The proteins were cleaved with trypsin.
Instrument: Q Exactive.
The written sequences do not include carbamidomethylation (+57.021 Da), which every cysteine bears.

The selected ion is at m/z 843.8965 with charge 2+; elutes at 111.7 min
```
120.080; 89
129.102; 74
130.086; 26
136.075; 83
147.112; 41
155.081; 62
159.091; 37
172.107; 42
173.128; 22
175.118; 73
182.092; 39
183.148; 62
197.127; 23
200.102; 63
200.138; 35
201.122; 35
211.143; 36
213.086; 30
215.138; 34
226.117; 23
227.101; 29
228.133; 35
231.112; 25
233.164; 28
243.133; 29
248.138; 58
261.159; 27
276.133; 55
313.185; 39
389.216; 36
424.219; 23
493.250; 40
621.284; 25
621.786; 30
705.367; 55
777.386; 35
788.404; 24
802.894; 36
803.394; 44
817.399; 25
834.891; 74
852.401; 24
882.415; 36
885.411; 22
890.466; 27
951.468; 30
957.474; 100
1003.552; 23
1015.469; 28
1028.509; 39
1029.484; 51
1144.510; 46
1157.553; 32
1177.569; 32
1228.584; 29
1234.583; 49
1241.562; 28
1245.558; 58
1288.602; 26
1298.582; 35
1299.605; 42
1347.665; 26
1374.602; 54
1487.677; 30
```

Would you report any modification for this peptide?
No reportable modification.

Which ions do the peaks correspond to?
175.118 is y1 +R; 493.250 is y4 +GFN; 882.415 is y7 +NFQ; 1029.484 is y8 +F; 1144.510 is y9 +D; 1245.558 is y10 +T; 1374.602 is y11 +E; 1487.677 is y12 +I; 200.102 is b2 +QA; 313.185 is b3 +I; 182.092 is b2-H2O; 424.219 is b4-H2O; 172.107 is a2; 834.891 is prec-H2O^2+; 120.080 is Imm-F

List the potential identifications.
QAIETDFNFQGFNR, probability 0.99

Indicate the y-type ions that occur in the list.
y1, y4, y7, y8, y9, y10, y11 and y12.

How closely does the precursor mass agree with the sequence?
Using the theoretical m/z of 843.8972, one obtains an error of -0.8 ppm.